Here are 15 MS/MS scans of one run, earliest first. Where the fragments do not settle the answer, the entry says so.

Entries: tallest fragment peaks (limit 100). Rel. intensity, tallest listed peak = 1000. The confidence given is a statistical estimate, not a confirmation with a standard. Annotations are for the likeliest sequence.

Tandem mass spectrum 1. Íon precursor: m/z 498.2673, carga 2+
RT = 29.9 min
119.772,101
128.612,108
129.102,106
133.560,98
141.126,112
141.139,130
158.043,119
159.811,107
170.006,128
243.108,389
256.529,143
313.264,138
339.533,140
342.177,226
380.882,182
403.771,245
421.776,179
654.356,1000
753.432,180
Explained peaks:
mz,ion
654.356,y6
753.432,y7 +V
243.108,b2 +QN
342.177,b3 +V
Sequence: QNVPEVRGP (0.45); something else (0.55)

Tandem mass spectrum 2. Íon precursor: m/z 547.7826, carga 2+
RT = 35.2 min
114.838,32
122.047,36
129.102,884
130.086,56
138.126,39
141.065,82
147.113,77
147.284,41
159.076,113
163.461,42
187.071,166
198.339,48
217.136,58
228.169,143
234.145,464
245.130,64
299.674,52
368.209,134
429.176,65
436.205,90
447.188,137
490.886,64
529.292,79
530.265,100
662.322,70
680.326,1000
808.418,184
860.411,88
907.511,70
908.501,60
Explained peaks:
mz,ion
147.113,y1 +K
234.145,y2 +S
680.326,y6
808.418,y7 +K
187.071,b2 +DA
860.411,b8
129.102,y1-H2O
130.086,y1-NH3
662.322,y6-H2O
159.076,a2
228.169,int VK
447.188,int SVEM
Sequence: DAVKSVEMSK at M+1 (0.99)

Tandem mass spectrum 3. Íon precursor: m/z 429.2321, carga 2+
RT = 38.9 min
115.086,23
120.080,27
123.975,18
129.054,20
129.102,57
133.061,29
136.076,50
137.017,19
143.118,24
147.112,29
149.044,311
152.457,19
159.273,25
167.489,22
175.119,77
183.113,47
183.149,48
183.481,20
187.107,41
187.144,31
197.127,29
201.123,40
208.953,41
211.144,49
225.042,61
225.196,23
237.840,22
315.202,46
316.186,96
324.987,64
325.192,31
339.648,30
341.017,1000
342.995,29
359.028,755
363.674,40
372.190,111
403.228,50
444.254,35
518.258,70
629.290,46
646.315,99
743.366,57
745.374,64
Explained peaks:
mz,ion
175.119,y1 +R
403.228,y3 +LD
518.258,y4 +D
646.315,y5 +Q
743.366,y6 +P
372.190,y6++
211.144,b2 +IP
629.290,y5-NH3
363.674,y6-NH3++
183.149,a2
Sequence: IPQDLDR at M+1 (0.99)

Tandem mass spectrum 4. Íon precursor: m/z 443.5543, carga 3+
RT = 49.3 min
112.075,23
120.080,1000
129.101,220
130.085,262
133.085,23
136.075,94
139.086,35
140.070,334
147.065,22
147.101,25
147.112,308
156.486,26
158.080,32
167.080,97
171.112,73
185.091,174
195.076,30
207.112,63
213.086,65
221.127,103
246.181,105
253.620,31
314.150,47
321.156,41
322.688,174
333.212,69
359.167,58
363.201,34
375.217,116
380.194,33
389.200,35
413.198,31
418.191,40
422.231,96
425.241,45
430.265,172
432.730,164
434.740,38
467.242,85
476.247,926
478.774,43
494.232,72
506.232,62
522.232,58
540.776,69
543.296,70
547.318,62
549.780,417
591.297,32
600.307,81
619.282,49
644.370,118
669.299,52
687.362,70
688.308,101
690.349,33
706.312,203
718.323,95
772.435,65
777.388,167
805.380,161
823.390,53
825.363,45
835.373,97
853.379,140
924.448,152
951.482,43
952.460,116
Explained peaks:
mz,ion
147.112,y1 +K
246.181,y2 +V
333.212,y3 +S
430.265,y4 +P
375.217,y6++ +RY
432.730,y7++ +D
951.482,y8 +S
476.247,y8++
549.780,y9++ +F
600.307,y10++ +T
129.101,y1-H2O
130.085,y1-NH3
467.242,y8-H2O++
540.776,y9-H2O++
591.297,y10-H2O++
213.086,b2-H2O
167.080,int PS-H2O
185.091,int PS
359.167,int SDR
506.232,int FSDR
522.232,int SDRY
120.080,immonium F
136.075,immonium Y
Sequence: ETFSDRYPSVK (0.99)

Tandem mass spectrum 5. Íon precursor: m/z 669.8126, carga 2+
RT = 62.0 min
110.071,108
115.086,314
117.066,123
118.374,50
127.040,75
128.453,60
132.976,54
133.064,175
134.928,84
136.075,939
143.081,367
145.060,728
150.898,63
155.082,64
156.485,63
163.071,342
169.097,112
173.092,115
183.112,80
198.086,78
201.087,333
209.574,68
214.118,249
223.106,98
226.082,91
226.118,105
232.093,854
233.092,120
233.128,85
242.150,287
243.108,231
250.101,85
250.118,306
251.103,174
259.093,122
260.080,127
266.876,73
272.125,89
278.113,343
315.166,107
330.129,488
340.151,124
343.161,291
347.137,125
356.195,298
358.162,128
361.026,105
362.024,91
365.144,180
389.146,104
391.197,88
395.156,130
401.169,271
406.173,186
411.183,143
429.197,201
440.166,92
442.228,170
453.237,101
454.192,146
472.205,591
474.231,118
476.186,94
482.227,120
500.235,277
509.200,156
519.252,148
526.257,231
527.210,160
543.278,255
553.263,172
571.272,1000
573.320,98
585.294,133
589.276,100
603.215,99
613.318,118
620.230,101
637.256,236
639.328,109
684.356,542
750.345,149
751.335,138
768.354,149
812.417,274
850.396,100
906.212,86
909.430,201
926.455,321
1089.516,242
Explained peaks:
mz,ion
163.071,y2 +GS
250.101,y3 +S
527.210,y5 +NY
768.354,y7 +LQ
143.081,b2 +AA
214.118,b3 +A
343.161,b4 +E
472.205,b5 +E
571.272,b6 +V
684.356,b7 +L
812.417,b8 +Q
926.455,b9 +N
1089.516,b10 +Y
145.060,y2-H2O
232.093,y3-H2O
395.156,y4-H2O
509.200,y5-H2O
637.256,y6-H2O
750.345,y7-H2O
751.335,y7-NH3
850.396,y8-NH3
454.192,b5-H2O
553.263,b6-H2O
909.430,b9-NH3
115.086,a2
315.166,a4
543.278,a6
173.092,int AE-CO
201.087,int AE
223.106,int YS-CO
233.092,int YS-H2O
242.150,int LQ
243.108,int QN
250.118,int NY-CO
251.103,int YS
259.093,int EE
272.125,int AAE
278.113,int NY
330.129,int AEE
340.151,int EEV-H2O
347.137,int NYS-H2O
356.195,int LQN
358.162,int EEV
365.144,int NYS
401.169,int AAEE
406.173,int QNY
429.197,int AEEV
519.252,int LQNY
136.075,immonium Y
Sequence: AAAEEVLQNYSGS (0.99)

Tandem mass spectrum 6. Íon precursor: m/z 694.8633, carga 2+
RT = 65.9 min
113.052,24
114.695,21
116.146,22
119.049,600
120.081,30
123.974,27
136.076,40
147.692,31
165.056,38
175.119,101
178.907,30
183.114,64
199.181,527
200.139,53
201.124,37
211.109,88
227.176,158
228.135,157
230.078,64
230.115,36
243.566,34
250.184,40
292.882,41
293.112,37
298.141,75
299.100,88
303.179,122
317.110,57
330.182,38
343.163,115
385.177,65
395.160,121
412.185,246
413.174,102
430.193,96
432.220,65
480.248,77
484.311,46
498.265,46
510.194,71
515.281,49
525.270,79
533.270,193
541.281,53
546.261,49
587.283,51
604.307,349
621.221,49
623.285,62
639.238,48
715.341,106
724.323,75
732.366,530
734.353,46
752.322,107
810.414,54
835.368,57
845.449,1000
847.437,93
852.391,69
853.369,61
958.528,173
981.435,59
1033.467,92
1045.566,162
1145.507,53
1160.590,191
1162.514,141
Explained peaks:
mz,ion
175.119,y1 +R
958.528,y8
1045.566,y9 +S
1160.590,y10 +D
228.135,b2 +VQ
343.163,b3 +D
430.193,b4 +S
211.109,b2-NH3
412.185,b4-H2O
413.174,b4-NH3
200.139,a2
Sequence: VQDSQNRSRAAR at M+1 (0.55); something else (0.45)

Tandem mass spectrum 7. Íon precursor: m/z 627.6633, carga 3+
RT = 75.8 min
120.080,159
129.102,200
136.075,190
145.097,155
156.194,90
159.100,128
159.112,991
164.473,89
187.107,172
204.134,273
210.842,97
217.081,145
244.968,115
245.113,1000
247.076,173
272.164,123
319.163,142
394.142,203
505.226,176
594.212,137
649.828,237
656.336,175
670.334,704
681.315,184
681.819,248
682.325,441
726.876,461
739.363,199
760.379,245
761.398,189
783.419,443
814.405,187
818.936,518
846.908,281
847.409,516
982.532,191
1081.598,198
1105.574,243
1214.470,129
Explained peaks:
mz,ion
245.113,y2 +PE
670.334,b12++
726.876,b13++ +L
783.419,b14++ +I
818.936,b15++ +A
136.075,immonium Y
Sequence: KLVTEADGYQPHLIAPE (0.90)

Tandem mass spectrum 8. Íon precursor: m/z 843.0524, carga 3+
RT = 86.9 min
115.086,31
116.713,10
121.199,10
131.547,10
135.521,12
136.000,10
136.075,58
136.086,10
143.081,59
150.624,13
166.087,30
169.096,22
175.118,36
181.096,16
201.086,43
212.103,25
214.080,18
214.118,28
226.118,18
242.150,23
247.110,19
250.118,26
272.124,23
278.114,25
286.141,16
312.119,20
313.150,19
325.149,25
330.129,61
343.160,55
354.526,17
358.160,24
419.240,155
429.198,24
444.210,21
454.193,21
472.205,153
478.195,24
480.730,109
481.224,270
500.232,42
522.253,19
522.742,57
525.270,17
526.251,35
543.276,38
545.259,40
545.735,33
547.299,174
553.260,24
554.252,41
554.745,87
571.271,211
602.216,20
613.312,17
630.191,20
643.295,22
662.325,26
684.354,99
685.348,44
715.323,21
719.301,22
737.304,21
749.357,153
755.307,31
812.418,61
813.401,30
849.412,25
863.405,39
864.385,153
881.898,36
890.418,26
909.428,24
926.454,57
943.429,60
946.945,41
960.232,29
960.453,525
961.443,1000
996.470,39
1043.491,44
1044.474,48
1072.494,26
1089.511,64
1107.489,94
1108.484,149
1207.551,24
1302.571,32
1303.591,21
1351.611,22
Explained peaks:
mz,ion
175.118,y1 +R
419.240,y3 +PF
547.299,y4 +Q
662.325,y5 +D
749.357,y6 +S
864.385,y7 +N[Deamidated]
961.443,y8 +P
481.224,y8++
1108.484,y9 +M[Oxidation]
554.745,y9++
1207.551,y10 +V
1351.611,y12 +GS
143.081,b2 +AA
214.118,b3 +A
343.160,b4 +E
472.205,b5 +E
571.271,b6 +V
684.354,b7 +L
812.418,b8 +Q
926.454,b9 +N
1089.511,b10 +Y
943.429,y8-H2O
1044.474,y9-CH4SO
522.742,y9-CH4SO++
545.735,y9-H2O++
325.149,b4-H2O
454.193,b5-H2O
553.260,b6-H2O
909.428,b9-NH3
1072.494,b10-NH3
1302.571,b13-H2O
1303.591,b13-NH3
115.086,a2
444.210,a5
543.276,a6
201.086,int AE
226.118,int QP
242.150,int LQ
247.110,int VM[Oxidation]
250.118,int NY-CO
272.124,int AAE
278.114,int NY
312.119,int AEE-H2O
330.129,int AEE
358.160,int EEV
429.198,int AEEV
136.075,immonium Y
Sequence: AAAEEVLQNYSGSVM[Oxidation]PN[Deamidated]SDQPFR (0.95)

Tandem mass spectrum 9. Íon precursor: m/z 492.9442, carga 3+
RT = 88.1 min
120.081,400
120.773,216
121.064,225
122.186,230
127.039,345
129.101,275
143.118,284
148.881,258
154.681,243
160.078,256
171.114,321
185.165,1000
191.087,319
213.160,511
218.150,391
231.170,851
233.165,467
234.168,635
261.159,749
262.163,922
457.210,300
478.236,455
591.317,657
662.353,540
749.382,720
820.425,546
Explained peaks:
mz,ion
218.150,y2 +AK
478.236,y4 +ME
591.317,y5 +L
662.353,y6 +A
749.382,y7 +S
820.425,y8 +A
213.160,b2 +LV
129.101,y1-H2O
185.165,a2
Sequence: LVVAATTASALMEAK at M+1 (0.99)

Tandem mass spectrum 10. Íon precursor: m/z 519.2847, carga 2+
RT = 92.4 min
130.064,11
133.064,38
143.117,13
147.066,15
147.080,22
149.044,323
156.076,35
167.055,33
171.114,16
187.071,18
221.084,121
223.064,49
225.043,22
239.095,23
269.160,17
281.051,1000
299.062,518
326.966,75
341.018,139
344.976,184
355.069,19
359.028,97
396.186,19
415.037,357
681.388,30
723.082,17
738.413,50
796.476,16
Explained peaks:
mz,ion
156.076,y1 +H
269.160,y2 +L
681.388,y6
738.413,y7 +G
187.071,b2 +EG
396.186,b5-H2O
Sequence: EGLGGLELLH (0.90)

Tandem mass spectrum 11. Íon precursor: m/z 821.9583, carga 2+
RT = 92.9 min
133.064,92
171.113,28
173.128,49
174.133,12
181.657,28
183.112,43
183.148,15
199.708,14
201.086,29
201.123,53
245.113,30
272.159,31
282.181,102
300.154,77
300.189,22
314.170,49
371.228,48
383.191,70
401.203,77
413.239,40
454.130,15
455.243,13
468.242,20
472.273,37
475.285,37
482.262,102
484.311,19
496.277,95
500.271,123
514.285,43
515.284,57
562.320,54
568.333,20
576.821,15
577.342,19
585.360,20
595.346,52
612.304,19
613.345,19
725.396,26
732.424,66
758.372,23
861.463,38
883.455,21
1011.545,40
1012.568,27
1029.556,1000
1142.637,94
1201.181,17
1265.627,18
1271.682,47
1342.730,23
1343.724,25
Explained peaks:
mz,ion
1029.556,y10
515.284,y10++
1142.637,y11 +L
300.154,b3 +VEA
500.271,b5 +SL
1011.545,y10-H2O
482.262,b5-H2O
595.346,b6-H2O
201.123,a2
272.159,a3
472.273,a5
201.086,int EA
314.170,int EAI
401.203,int EASL
Sequence: VEASLLEQVGVGEAIK at M+1 (0.40); something else (0.60)

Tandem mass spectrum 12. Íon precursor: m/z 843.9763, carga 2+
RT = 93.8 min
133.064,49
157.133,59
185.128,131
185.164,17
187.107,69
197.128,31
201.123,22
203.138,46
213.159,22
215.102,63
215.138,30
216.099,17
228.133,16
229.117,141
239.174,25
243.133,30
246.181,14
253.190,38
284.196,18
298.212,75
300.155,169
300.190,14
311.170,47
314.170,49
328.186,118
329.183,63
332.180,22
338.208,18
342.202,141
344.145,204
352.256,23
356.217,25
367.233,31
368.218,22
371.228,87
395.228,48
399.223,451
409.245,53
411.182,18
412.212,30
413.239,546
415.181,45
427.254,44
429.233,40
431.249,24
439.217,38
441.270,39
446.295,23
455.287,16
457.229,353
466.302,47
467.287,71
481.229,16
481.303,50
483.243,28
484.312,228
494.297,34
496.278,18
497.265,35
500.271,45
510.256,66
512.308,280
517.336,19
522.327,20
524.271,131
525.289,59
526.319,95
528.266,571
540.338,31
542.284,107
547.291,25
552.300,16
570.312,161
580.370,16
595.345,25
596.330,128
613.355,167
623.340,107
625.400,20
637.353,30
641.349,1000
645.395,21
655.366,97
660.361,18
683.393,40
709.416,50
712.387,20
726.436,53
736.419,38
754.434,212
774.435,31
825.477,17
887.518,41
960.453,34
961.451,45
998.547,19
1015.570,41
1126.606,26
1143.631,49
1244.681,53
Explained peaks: no assignments
Sequence: unassigned

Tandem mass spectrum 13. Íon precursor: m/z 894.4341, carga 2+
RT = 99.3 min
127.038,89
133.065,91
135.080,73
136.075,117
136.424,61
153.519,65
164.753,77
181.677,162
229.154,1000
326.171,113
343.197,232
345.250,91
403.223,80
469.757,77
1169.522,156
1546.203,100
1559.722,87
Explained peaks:
mz,ion
229.154,y2 +PI
343.197,y3 +N
1169.522,b11
1559.722,b14 +YIN
326.171,y3-NH3
136.075,immonium Y
Sequence: DETPFSHGQGLYINPI (0.60); something else (0.40)

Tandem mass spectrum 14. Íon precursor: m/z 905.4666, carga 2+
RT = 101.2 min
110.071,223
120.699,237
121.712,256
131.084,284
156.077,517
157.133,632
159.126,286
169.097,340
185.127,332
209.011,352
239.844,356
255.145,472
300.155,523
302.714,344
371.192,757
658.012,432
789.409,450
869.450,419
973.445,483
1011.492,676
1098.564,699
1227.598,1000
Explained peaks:
mz,ion
156.077,y1 +H
255.145,y2 +V
1011.492,y10
1098.564,y11 +S
1227.598,y12 +E
185.127,b2 +AL
371.192,b4 +AD
157.133,a2
300.155,int LAD
110.071,immonium H
Sequence: ALADLVESADSGDVLVVH (0.85); something else (0.15)

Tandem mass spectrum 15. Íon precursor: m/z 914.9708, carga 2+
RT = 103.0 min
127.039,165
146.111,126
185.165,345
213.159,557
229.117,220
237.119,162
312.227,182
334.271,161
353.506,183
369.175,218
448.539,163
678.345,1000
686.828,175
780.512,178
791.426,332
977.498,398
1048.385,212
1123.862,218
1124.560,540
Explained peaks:
mz,ion
678.345,y6
791.426,y7 +I
977.498,y9 +AD
1124.560,y10 +F
213.159,b2 +VL
312.227,b3 +V
185.165,a2
229.117,int VE
369.175,int PAEA
Sequence: VLVETYFADIPAEAYK (0.90)

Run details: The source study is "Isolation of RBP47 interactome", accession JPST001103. The material is from Arabidopsis thaliana. Digested with trypsin. The instrument was LTQ Orbitrap.